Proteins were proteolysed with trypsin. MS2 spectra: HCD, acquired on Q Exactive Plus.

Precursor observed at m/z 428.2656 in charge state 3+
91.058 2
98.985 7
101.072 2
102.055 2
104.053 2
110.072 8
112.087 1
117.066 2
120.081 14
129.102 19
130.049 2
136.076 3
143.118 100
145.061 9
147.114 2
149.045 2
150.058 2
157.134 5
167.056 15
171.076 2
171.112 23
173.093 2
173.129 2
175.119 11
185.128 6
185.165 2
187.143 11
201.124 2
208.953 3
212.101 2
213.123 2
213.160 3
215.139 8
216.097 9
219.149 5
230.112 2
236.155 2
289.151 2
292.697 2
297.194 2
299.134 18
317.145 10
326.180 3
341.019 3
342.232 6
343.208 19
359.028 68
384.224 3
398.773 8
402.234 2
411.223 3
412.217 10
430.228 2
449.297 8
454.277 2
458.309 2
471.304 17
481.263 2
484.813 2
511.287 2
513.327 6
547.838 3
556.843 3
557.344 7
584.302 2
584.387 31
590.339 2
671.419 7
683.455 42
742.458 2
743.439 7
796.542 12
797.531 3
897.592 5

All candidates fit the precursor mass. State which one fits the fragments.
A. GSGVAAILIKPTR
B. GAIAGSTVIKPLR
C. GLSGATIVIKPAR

GLSGATIVIKPAR, choice C.

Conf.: very high, 99%
Ion assignments:
mz,ion
112.087,Imm-R-NH3
117.066,int(SG-CO)
143.118,a2+
145.061,int(SG)
171.112,b2+
173.093,int(AT)
173.129,int(LS-CO)
175.119,y1+
185.165,int(IV-CO)
187.143,int(TI-CO)
201.124,int(LS)
212.101,int(GAT-H2O)
213.160,int(IV)
215.139,int(TI)
216.097,int(SGA)
230.112,int(GAT)
236.155,y4++
292.697,y5++
297.194,int(KPA)
317.145,int(SGAT)
326.180,y3-NH3+
342.232,y6++
343.208,y3+
398.773,y7++
449.297,y8++
454.277,y4-NH3+
471.304,y4+
484.813,y9++
513.327,y10++
547.838,y11-H2O++
556.843,y11++
584.387,y5+
683.455,y6+
796.542,y7+
897.592,y8+